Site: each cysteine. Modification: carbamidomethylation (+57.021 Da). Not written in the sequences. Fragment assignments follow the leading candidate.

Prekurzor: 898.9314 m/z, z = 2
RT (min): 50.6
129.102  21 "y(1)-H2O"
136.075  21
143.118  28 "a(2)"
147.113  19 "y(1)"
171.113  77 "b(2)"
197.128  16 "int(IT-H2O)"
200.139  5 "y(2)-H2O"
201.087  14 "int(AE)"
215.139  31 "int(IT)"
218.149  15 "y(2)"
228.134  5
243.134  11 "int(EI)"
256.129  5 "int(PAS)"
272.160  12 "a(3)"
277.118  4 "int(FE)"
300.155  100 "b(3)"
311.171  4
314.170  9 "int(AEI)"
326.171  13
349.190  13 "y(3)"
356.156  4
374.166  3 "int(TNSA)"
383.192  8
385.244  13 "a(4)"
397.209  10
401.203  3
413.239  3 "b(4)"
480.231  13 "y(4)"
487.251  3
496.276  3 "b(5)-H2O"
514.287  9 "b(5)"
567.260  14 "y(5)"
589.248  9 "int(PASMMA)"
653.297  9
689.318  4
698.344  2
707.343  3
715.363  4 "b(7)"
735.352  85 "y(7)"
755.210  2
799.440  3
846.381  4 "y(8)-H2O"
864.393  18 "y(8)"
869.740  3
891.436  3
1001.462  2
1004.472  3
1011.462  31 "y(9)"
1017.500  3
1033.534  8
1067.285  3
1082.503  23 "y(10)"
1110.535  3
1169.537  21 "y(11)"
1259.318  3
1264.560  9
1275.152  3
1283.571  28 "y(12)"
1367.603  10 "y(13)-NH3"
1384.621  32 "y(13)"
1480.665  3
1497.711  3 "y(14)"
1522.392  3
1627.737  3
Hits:
1. VAEITNSAFEPASMMAK | firm, 99%
Elemental formula: C77H125N19O26S2
Monoisotopic mass: 1795.8485 Da
Backbone bonds with an ion: 14 of 16
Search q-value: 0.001
Observed mass: 1795.848 Da
Cleavage: one end was not made by the enzyme
Stretches of unproven order: V1-A2, P11-A12

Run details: The peptides result from digestion with trypsin. Instrument = Q Exactive HF.